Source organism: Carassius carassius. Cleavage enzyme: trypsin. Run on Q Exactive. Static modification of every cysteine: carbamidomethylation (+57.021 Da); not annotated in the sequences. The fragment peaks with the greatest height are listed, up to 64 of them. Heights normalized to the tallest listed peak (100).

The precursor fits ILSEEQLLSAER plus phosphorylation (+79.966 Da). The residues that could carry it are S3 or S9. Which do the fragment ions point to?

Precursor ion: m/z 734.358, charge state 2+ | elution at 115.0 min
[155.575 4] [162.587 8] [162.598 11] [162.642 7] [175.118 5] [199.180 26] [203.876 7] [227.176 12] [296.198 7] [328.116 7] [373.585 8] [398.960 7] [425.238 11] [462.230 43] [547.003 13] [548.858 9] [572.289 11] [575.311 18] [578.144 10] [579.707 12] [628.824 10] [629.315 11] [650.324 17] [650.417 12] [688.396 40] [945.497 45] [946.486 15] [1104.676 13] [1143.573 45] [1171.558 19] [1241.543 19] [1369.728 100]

Take y4 at 462.230, y6 at 688.396 and y8 at 945.497: this evidence fits S3 and not S9. The modified site is S3, giving ILS(ph)EEQLLSAER.

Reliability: confident, 99%
Fragment assignments: 1143.573 = y10-H3PO4, 945.497 = y8, 462.230 = y4, 688.396 = y6, 199.180 = a2, 1241.543 = y10, 575.311 = y5, 227.176 = b2, 572.289 = y10-H3PO4++, 425.238 = b4-H3PO4, 628.824 = y11-H3PO4++, 296.198 = b3-H3PO4, 175.118 = y1